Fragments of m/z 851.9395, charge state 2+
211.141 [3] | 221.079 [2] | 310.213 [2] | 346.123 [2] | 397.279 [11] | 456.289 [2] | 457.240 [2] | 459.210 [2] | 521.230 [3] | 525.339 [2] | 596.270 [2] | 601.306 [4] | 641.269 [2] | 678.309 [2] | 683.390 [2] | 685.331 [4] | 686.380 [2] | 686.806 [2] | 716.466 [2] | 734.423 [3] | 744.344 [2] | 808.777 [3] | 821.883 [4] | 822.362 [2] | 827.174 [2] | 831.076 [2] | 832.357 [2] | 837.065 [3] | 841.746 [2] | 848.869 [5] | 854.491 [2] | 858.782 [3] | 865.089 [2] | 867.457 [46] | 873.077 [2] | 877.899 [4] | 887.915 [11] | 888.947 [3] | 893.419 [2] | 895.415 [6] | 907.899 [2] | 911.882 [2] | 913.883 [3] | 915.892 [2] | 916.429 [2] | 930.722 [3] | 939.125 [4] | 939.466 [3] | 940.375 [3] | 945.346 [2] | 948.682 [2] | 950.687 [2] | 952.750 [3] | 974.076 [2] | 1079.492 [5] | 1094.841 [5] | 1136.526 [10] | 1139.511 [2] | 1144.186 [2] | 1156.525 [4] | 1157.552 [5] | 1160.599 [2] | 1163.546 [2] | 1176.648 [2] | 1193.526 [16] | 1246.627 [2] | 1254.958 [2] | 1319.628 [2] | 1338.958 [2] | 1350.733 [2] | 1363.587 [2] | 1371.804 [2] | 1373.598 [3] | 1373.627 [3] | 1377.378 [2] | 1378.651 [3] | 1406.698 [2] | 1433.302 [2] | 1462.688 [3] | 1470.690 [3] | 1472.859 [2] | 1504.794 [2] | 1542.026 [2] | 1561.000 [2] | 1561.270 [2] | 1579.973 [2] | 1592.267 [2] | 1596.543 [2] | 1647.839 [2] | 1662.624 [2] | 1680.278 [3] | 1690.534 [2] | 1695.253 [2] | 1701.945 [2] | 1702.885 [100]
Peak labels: 397.279 b4, 521.230 y5, 1079.492 y10, 1193.526 y12, 1702.885 prec
Possible peptides:
- IVIALGGNALMESGDSR: good, 90%
Elemental formula: C71H123N21O25S
Share of listed intensity explained: 32%
Bonds covered: 4 of 16
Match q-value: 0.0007
Residues the ladder does not order: I1-A4, N8-E12, S13-R17

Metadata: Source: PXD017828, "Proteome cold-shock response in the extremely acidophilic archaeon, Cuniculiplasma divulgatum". The biological source of the sample is Cuniculiplasma divulgatum. Recorded for this sample: strain: S5 (JCM 30642T); material: cells; medium: modified DSMZ medium 88. Enzyme used for proteolysis: trypsin.